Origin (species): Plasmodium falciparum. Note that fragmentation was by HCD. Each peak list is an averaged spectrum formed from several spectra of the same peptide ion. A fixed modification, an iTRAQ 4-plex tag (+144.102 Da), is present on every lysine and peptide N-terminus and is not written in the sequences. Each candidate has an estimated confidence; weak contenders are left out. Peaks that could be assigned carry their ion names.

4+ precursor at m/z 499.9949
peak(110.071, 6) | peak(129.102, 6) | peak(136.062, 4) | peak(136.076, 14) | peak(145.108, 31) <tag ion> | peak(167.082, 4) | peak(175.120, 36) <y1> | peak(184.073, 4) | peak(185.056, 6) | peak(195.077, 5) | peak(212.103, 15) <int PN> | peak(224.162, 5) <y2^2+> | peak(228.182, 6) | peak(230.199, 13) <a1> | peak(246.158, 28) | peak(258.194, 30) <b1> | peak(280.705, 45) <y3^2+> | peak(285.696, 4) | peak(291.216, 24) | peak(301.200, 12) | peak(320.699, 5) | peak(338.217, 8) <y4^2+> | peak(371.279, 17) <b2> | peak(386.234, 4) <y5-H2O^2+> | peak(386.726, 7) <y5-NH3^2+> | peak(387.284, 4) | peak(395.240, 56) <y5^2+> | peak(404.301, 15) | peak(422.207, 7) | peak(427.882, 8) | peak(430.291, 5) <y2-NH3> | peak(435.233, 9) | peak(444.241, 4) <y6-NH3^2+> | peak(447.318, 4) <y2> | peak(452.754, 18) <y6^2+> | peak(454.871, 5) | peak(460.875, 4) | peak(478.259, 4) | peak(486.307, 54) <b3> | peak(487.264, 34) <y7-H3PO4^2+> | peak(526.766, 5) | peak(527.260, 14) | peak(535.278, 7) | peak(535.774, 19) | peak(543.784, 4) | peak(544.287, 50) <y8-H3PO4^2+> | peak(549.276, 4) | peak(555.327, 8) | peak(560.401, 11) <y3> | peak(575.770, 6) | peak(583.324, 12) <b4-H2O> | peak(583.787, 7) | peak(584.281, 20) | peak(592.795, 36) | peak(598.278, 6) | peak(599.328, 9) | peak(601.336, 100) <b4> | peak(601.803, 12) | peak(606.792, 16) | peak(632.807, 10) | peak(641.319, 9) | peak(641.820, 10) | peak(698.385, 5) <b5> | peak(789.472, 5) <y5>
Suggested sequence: IIDDPNNS(+79.97)DNDIKR
P(correct): 99%
Chemical formula: C74[13C]6H134N23[15N]2O32P
Theoretical neutral mass: 1995.9506 Da
Bonds covered: 11 of 13
Order taken from the database: N6-S8